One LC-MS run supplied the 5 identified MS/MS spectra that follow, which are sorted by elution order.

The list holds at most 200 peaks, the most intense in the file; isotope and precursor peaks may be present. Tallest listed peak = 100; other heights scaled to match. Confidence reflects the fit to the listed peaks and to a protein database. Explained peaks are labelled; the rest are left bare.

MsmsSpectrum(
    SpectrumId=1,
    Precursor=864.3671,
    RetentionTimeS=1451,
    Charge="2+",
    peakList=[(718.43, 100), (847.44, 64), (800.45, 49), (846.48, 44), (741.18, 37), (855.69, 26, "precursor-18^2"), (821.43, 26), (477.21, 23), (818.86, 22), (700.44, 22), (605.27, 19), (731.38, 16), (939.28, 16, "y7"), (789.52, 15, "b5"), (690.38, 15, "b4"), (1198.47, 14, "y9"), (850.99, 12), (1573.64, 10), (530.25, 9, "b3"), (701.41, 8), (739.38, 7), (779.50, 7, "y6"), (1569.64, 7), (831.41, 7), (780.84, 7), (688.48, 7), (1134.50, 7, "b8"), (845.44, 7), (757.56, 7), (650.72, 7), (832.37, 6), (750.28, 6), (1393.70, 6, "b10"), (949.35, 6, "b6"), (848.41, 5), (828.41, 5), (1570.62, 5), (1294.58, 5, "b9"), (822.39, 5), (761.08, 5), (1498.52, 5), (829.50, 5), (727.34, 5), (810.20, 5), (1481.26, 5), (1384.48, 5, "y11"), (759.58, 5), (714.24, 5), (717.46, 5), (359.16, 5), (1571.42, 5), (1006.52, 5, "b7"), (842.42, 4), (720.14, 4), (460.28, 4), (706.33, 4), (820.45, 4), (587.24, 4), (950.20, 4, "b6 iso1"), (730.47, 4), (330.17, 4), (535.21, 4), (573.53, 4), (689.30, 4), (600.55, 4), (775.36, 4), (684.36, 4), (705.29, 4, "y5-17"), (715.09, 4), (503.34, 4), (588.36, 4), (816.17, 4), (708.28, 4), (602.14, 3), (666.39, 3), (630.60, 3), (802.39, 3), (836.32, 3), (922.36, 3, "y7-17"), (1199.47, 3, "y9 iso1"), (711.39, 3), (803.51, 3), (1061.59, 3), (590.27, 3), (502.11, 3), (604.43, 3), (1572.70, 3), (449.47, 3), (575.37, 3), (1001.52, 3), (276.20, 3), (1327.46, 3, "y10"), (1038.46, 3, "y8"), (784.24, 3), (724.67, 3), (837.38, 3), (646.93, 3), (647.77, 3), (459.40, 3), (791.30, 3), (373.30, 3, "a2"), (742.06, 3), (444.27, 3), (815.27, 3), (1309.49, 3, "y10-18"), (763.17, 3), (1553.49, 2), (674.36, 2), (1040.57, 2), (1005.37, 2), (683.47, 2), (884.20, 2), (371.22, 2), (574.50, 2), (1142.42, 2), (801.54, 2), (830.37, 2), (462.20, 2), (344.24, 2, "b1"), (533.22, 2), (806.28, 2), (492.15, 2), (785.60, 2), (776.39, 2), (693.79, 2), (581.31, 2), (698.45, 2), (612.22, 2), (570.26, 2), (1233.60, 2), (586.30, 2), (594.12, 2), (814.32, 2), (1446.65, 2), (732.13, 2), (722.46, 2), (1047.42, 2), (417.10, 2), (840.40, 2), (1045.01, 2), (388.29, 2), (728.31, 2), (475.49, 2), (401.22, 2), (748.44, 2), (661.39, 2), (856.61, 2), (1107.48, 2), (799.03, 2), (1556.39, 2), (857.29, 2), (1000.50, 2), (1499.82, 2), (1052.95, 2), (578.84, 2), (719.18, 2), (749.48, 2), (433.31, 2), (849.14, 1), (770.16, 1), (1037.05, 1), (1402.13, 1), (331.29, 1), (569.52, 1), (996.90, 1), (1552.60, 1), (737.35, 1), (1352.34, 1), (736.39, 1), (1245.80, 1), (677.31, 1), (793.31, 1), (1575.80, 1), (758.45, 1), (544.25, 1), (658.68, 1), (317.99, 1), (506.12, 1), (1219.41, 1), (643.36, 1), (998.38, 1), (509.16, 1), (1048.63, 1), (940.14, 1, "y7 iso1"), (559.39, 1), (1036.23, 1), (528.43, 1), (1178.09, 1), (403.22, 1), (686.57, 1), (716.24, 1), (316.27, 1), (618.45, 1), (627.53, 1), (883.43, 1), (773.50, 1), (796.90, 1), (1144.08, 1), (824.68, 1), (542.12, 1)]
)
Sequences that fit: {"(+229.16)-NGEC(+57.02)VC(+57.02)GQC(+57.02)VC(+57.02)R": "90%"}
Calculated mass: 1726.7211 Da
Protein's organism: Homo sapiens
Neutral mass: 1726.720 Da
Residues the ladder does not order: C11-R12

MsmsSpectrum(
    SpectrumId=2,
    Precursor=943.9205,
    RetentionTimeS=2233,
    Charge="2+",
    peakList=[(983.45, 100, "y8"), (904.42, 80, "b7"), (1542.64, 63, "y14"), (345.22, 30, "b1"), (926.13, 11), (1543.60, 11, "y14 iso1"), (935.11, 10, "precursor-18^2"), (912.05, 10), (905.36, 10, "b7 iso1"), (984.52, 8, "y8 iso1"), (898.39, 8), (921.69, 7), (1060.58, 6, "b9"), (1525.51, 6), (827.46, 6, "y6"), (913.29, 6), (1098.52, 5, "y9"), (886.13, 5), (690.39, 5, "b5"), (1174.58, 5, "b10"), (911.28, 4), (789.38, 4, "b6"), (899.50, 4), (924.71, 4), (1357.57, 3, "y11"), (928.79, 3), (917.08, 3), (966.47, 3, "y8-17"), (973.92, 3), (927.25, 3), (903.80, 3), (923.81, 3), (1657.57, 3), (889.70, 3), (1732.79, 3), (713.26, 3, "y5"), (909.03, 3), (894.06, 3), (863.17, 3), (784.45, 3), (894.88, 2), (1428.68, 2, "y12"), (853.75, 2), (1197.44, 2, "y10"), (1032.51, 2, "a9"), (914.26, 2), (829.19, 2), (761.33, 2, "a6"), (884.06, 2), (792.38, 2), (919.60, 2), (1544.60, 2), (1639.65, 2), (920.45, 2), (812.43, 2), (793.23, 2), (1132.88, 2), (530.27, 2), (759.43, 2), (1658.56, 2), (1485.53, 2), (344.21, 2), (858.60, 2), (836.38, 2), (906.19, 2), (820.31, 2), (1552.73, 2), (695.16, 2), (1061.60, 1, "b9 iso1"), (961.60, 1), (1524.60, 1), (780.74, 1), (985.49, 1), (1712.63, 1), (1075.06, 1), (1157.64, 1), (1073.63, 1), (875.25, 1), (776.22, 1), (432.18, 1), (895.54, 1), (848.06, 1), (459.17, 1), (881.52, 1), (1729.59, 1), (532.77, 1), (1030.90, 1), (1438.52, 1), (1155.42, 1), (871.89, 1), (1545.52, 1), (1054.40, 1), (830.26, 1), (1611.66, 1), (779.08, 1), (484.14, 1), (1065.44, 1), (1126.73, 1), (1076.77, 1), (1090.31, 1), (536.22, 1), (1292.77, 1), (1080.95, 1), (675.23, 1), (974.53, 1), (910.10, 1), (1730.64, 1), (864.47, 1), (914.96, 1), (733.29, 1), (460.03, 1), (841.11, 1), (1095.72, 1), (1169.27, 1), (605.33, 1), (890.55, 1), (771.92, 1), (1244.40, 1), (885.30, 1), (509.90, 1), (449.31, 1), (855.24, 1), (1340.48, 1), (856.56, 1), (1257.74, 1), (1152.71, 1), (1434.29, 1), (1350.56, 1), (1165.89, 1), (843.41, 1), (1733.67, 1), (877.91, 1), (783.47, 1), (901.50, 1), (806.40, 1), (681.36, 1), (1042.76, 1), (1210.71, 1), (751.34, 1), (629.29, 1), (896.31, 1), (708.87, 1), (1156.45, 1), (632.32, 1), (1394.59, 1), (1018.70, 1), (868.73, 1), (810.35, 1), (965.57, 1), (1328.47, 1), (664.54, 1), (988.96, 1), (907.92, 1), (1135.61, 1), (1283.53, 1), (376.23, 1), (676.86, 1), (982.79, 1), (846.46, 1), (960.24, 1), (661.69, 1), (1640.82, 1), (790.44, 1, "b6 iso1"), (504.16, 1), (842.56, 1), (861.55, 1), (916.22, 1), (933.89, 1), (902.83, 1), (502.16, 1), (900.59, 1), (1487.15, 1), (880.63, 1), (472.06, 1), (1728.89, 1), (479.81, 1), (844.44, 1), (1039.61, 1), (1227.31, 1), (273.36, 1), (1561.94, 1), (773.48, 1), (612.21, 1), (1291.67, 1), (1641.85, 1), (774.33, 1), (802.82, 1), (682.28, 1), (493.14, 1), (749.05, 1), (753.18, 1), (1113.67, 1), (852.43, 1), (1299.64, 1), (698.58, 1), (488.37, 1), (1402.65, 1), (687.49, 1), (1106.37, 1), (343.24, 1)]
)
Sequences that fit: {"(+229.16)-N(+0.98)GGAC(+57.02)VDGVNTYNC(+57.02)R": "99%"}
Calculated mass: 1885.8250 Da
Protein's organism: Homo sapiens
Neutral mass: 1885.826 Da
Residues the ladder does not order: G8-V9, T11-R15

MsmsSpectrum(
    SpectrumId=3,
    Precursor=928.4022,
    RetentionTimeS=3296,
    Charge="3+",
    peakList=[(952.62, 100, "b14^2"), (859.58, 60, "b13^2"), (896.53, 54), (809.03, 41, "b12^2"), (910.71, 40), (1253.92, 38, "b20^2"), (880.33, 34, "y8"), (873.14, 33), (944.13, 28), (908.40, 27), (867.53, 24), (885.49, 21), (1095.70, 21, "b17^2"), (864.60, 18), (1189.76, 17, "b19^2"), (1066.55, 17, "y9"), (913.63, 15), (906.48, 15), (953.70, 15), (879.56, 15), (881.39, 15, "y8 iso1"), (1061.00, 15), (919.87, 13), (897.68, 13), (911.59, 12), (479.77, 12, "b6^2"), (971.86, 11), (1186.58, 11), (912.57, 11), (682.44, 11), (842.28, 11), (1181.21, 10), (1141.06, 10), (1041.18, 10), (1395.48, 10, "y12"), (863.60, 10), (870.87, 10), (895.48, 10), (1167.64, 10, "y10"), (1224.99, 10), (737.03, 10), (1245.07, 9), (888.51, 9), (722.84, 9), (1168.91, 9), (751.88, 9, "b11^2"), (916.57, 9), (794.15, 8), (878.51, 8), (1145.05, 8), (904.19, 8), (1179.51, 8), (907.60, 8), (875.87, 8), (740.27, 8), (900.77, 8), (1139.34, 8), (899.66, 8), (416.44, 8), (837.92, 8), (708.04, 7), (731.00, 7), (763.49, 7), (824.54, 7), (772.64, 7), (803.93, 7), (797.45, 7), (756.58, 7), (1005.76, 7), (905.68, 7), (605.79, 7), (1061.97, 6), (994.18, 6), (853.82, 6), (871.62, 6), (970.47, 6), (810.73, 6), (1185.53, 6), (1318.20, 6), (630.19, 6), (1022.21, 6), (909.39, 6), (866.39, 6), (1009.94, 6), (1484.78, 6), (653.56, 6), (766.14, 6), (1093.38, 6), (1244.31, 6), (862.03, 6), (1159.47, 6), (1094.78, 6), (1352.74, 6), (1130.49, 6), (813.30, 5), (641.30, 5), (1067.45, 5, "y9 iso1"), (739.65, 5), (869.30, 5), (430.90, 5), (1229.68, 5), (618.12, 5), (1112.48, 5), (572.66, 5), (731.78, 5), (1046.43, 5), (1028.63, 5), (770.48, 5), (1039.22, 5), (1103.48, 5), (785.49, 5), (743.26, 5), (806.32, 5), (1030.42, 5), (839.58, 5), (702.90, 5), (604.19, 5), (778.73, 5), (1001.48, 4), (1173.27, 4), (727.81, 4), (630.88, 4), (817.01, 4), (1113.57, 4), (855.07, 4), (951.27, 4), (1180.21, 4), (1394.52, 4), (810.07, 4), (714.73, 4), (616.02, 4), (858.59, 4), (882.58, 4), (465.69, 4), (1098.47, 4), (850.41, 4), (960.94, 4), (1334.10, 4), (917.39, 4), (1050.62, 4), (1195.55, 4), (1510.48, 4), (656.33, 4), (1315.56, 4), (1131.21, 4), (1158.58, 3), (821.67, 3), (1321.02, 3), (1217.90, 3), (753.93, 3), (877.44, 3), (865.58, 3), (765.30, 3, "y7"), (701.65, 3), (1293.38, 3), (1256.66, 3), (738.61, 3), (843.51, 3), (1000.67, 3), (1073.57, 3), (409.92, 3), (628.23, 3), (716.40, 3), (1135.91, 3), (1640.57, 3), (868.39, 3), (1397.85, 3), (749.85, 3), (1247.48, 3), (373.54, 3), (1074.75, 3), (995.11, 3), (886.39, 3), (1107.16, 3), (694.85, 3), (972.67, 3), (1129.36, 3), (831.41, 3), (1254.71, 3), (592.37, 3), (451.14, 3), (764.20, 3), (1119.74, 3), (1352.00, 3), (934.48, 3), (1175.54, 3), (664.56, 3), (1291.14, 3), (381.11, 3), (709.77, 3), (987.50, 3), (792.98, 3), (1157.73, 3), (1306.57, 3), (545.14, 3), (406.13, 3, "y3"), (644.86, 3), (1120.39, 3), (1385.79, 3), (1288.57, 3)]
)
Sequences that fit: {"(+229.16)-LRTQDDGEDENNTWN(+0.98)GNSTQQM": "85%", "(+229.16)-LRTQDDGEDENNTWNGN(+0.98)STQQM": "10%"}
Localization is not certain.
Calculated mass: 2782.1939 Da
Protein's organism: Homo sapiens
Neutral mass: 2782.185 Da
Residues the ladder does not order: L1-D6, G7-E10, G16-N17, S18-T19, Q21-M22

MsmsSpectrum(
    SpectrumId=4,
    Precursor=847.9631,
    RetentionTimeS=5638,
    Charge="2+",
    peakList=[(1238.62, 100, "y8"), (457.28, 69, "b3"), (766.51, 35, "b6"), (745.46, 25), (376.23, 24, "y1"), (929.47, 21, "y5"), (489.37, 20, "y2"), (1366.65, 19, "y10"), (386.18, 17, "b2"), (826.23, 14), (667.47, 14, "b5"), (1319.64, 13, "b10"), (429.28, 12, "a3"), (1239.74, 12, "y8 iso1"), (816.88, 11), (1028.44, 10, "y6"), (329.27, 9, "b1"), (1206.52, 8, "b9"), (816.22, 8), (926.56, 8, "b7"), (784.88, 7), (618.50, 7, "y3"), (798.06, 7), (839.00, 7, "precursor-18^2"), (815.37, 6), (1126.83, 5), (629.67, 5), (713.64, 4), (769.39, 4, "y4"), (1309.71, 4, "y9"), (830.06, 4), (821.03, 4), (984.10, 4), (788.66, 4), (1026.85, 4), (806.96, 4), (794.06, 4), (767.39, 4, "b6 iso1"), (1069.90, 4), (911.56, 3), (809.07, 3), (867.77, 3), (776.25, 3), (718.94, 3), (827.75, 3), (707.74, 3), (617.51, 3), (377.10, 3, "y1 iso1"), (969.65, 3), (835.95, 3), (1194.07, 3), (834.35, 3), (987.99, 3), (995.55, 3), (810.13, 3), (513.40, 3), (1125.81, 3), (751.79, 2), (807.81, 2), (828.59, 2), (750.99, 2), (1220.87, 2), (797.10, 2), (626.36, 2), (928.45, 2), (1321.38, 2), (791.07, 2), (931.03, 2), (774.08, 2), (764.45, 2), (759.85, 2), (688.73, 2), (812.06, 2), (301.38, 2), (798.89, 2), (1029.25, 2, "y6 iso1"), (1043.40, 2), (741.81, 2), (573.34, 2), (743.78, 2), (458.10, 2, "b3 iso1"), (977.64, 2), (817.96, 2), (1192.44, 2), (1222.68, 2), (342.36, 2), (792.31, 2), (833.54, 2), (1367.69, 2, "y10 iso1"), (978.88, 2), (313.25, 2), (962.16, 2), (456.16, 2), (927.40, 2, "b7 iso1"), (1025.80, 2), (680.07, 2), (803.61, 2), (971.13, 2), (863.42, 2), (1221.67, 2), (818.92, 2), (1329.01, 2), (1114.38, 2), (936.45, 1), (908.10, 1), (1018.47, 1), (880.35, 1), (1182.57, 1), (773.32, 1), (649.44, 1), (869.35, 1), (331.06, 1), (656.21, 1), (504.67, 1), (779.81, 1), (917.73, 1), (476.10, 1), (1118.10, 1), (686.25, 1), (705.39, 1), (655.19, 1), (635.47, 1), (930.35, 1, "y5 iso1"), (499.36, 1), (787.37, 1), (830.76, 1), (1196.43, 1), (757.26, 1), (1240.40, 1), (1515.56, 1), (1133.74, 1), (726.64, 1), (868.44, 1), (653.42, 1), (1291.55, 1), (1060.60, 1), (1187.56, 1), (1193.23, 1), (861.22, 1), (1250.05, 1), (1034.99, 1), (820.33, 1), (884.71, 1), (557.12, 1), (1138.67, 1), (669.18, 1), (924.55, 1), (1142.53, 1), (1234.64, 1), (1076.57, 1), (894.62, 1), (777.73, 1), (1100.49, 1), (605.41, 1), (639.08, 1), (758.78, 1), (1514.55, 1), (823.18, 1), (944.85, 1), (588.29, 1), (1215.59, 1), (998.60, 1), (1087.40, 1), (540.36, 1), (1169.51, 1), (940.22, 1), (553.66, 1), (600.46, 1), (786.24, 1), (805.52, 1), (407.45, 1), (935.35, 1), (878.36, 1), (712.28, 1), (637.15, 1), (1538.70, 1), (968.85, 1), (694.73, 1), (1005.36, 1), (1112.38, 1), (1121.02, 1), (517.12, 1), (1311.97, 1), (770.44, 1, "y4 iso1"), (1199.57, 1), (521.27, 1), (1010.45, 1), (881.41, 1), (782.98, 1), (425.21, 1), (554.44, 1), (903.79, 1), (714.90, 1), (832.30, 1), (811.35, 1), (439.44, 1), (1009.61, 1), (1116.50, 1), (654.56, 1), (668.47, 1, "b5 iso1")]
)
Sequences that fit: {"(+229.16)-VGAPLVC(+57.02)C(+47.98)EIK(+229.16)": "90%"}
Calculated mass: 1693.9149 Da
Protein's organism: Homo sapiens
Neutral mass: 1693.912 Da
Residues the ladder does not order: P4-L5

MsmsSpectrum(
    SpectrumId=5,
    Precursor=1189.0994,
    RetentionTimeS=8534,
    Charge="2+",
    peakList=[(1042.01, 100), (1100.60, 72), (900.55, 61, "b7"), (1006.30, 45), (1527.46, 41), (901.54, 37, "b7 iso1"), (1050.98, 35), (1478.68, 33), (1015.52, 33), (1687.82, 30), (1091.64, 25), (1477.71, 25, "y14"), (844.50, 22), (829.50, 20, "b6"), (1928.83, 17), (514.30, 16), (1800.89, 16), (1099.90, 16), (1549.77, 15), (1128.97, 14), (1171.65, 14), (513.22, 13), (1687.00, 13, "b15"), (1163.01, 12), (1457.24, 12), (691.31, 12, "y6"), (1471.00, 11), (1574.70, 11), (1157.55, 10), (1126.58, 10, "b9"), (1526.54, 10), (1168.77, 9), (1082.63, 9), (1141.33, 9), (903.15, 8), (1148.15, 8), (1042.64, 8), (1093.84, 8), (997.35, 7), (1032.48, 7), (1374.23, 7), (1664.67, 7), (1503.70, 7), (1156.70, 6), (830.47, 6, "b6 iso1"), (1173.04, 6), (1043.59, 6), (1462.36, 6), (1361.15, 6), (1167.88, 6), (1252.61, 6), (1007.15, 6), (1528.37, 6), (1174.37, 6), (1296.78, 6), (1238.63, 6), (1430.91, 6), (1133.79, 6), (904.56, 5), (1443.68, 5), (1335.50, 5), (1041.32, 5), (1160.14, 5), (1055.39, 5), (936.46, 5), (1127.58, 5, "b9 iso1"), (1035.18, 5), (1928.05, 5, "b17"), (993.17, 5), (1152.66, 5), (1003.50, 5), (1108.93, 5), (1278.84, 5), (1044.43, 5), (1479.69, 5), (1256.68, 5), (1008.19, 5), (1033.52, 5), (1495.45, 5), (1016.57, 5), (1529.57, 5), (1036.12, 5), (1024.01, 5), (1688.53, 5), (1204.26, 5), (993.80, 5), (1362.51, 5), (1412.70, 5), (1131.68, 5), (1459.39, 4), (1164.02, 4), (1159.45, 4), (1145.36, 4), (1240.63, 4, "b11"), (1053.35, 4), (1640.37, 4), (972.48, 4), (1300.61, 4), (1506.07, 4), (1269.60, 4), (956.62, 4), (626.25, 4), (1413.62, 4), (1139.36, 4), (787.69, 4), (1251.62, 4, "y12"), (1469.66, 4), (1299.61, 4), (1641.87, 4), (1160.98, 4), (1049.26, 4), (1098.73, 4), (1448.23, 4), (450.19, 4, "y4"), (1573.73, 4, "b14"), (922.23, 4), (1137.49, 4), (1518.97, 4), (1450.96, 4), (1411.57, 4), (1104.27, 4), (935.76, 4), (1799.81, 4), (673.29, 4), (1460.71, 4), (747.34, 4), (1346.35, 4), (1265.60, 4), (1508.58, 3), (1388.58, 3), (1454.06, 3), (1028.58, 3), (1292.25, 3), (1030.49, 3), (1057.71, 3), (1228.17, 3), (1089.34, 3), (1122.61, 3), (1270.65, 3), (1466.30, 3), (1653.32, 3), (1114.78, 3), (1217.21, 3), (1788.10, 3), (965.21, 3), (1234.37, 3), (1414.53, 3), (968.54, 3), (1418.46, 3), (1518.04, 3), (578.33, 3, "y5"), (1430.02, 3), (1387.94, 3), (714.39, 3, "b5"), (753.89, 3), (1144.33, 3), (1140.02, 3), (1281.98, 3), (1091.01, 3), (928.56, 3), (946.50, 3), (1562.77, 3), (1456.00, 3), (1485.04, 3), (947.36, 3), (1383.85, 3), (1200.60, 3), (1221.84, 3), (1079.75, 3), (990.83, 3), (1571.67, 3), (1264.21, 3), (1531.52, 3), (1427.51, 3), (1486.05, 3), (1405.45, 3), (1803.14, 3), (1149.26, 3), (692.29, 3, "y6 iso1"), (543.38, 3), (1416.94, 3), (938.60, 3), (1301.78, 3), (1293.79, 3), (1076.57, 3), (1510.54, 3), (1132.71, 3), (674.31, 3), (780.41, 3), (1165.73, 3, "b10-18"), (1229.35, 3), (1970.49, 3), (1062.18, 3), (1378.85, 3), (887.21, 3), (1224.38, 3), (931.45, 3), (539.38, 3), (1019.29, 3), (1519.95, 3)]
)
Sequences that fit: {"(+229.16)-ISGNLDAPEGGFDAILQTAVC(+57.02)": "85%"}
Calculated mass: 2376.1834 Da
Protein's organism: Homo sapiens
Neutral mass: 2376.184 Da
Residues the ladder does not order: I1-L5, P8-E9, F12-A14, T18-C21

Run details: The analysed material came from Homo sapiens. Digestion enzyme: trypsin. Measured on Orbitrap Fusion Lumos (CID). Low-resolution MS/MS; allow 0.5 m/z on fragment masses.